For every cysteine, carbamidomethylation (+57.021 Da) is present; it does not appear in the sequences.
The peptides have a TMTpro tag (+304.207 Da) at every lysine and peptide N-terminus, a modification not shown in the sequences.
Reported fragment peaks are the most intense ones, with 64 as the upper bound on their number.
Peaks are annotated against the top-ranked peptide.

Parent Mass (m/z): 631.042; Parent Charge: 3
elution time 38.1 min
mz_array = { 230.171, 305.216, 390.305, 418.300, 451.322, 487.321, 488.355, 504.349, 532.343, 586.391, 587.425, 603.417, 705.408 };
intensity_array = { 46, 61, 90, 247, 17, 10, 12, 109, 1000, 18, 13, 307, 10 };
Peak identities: y1 +K = 451.322 | b4 = 705.408 | intact tag = 305.216
ID: DIATPIPAEEVK
Posterior probability: 0.60
Neutral mass: 1890.104 Da

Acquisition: Species of origin: Mus musculus. Peptides were produced with trypsin as the protease. Data were collected on Orbitrap Fusion Lumos.